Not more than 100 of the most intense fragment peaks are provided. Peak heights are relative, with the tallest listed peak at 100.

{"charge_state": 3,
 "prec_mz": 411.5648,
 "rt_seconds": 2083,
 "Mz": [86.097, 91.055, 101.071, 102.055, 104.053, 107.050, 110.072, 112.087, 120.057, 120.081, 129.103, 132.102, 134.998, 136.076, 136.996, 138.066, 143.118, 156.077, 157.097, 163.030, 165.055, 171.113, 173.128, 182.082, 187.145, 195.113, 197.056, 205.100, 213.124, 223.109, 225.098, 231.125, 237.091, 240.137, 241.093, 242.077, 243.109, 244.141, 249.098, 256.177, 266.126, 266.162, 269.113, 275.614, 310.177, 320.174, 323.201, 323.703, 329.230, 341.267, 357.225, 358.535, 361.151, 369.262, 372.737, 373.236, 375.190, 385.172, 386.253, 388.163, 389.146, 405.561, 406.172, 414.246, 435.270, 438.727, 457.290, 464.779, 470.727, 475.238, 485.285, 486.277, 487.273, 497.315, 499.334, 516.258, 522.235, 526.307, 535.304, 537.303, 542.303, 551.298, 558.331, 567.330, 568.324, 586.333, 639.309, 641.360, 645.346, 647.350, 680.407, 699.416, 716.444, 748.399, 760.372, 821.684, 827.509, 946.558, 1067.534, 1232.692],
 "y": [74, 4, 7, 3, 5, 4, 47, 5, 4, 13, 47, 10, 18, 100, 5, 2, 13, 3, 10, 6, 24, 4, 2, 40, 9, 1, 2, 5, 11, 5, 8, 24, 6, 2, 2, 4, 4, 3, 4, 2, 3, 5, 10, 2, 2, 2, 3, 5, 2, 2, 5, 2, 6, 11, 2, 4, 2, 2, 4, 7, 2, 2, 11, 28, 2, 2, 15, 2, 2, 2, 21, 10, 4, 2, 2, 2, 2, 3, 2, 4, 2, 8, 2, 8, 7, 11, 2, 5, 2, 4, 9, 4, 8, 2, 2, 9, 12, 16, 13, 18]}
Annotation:
immonium Y: 136.08
immonium L/I: 86.10
immonium H: 110.07
y1: 182.08
b4: 414.25
b5: 485.29
b9-H2O: 946.56
a5: 457.29
int LG-CO: 143.12
b8: 827.51
y3: 406.17
b6: 586.33
y9-H2O++: 486.28
y2: 269.11
int HS: 225.10
b6-H2O: 568.32
y3-H2O: 388.16
int KH: 266.16
b3: 357.23
immonium R-NH3: 112.09
y5: 647.35
b7: 699.42
a4: 386.25
int LG: 171.11
b2: 244.14
b10++: 526.31
y6: 748.40
y8++: 438.73
a3: 329.23
parent-H2O+++: 405.56
y4-H2O: 516.26
Proposed sequence: RSLGATLKHSY - 99%
Chemical formula: C54H89N17O16
Calculated mass: 1231.6673 Da
Precursor error: +4.3 ppm
Explained intensity: 54%
Species: Homo sapiens
Neutral mass: 1231.673 Da
Residues whose order the peaks leave open: R1-S2

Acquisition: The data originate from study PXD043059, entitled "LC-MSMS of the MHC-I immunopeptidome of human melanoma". Derived from Homo sapiens. Sample details: extract: MHC class I immunoprecipitated peptides. Digestion enzyme: none used. Instrument for these spectra: orbitrap.